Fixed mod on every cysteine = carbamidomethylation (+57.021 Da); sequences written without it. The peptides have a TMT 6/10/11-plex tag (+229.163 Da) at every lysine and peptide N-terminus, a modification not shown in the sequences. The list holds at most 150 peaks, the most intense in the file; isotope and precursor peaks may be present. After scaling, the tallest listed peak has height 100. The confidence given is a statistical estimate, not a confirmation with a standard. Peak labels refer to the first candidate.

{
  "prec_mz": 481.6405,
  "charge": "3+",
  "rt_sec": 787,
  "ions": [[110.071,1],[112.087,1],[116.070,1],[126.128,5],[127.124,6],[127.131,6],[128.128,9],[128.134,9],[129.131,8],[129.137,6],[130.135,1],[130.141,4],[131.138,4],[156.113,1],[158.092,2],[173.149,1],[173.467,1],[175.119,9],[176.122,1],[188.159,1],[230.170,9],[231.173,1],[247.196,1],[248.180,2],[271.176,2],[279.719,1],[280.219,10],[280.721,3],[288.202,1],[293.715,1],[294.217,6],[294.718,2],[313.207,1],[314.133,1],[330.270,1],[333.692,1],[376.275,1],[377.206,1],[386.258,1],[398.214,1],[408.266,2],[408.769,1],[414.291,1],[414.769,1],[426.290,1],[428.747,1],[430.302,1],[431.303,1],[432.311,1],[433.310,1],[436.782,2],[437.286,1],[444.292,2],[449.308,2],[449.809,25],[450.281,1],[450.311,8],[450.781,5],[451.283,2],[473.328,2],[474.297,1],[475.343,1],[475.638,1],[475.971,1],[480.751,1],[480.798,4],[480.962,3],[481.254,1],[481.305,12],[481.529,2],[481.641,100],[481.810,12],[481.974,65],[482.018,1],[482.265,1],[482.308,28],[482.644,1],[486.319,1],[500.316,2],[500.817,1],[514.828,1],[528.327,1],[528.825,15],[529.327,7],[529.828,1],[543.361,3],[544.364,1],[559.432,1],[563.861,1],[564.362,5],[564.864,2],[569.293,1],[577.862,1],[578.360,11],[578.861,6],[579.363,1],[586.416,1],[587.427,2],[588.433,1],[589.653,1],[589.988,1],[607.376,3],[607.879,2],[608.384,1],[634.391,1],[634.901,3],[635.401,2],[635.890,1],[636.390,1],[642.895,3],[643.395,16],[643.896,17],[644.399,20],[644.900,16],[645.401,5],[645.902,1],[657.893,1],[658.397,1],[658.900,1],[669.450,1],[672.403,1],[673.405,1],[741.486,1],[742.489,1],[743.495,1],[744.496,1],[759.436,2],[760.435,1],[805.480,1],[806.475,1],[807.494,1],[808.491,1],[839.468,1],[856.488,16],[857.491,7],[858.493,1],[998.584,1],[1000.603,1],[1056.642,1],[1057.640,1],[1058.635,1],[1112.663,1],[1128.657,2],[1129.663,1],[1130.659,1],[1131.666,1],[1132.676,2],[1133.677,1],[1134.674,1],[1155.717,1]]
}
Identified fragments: [(175.119, "y1"), (288.202, "y2"), (444.292, "y4"), (543.361, "y5"), (672.403, "y6"), (759.436, "y7"), (856.488, "y8"), (428.747, "y8^2"), (587.427, "b1"), (294.217, "b1^2"), (386.258, "b3^2"), (450.781, "b4^2"), (500.316, "b5^2"), (1056.642, "b6"), (528.825, "b6^2"), (1155.717, "b7"), (578.360, "b7^2"), (634.901, "b8^2"), (158.092, "y1-17"), (271.176, "y2-17"), (839.468, "y8-17"), (559.432, "a1"), (475.638, "precursor-18^3"), (481.641, "precursor^3"), (314.133, "int(PSE)"), (569.293, "int(PSEVGV)"), (112.087, "immonium R-17"), (230.170, "whole tag"), (126.128, "reporter ion"), (127.124, "reporter ion"), (127.131, "reporter ion"), (128.128, "reporter ion"), (128.134, "reporter ion"), (129.131, "reporter ion"), (129.137, "reporter ion"), (130.135, "reporter ion"), (130.141, "reporter ion"), (131.138, "reporter ion"), (176.122, "y1 isotope"), (231.173, "whole tag isotope"), (294.718, "b1^2 isotope"), (451.283, "b4^2 isotope"), (475.971, "precursor-18^3 isotope"), (481.974, "precursor^3 isotope"), (482.308, "precursor^3 2nd isotope"), (482.644, "precursor^3 3rd isotope"), (500.817, "b5^2 isotope"), (529.327, "b6^2 isotope"), (529.828, "b6^2 2nd isotope"), (544.364, "y5 isotope"), (578.861, "b7^2 isotope"), (579.363, "b7^2 2nd isotope"), (588.433, "b1 isotope"), (635.401, "b8^2 isotope"), (673.405, "y6 isotope"), (760.435, "y7 isotope"), (857.491, "y8 isotope"), (858.493, "y8 2nd isotope"), (1057.640, "b6 isotope"), (1058.635, "b6 2nd isotope")]
Call: KPSEVGVIR
Confidence in the match: 0.99
PTMs: only the fixed ones
Precursor error: -1.8 ppm
Intensity explained: 63%
Bonds covered: 8 of 8
From protein: Putative vacuolar protein sorting-associated protein (CTHT_0023300, G0S4R9)
Protein positions: 81-89
Organism: Chaetomium thermophilum
Measured neutral mass: 1441.900 Da
Order taken from the database: none

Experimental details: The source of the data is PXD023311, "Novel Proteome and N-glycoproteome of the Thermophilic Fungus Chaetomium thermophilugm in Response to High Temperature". Taxon: Thermochaetoides thermophila. The sample: strain: CGMCC 3.17990; material: mycelium; medium: CCM medium; time: 3 days growth; temperature: 30, 50 and 55 °C mixed in one TMT set; fraction: 17. The peptides result from digestion with trypsin. Spectra from Q Exactive Plus, fragmentation method HCD.